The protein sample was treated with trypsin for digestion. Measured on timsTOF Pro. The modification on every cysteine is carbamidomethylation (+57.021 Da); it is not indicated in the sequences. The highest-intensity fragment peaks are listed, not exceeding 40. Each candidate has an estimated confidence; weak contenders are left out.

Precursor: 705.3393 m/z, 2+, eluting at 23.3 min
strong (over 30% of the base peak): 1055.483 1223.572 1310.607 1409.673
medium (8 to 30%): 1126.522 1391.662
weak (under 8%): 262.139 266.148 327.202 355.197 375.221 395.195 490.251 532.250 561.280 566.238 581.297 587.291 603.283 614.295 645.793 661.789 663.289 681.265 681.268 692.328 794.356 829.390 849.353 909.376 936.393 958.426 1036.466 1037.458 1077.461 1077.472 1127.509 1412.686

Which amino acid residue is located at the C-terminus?
The residue is lysine (K).

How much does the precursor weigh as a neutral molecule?
Evaluating 2 × (m/z − 1.00728) gives 1408.664 Da.

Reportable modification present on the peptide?
No.

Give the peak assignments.
y2 at 262.139, y3 at 375.221, y4 at 490.251, y5 at 561.280, y6 at 692.328, y7 at 829.390, y8 at 958.426, y9 at 1055.483, y10 at 1126.522, y11 at 1223.572, y12 at 1310.607, b4 at 355.197, b6 at 581.297, y11-H2O^2+ at 603.283, b3-H2O at 266.148, a4 at 327.202, prec at 1409.673, internal-PAPE at 395.195, internal-PAPEH at 532.250, internal-PEHMA at 566.238, internal-PAPEHM at 663.289, internal-PEHMAD at 681.265

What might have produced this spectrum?
VSPAPEHMADIDK (99%)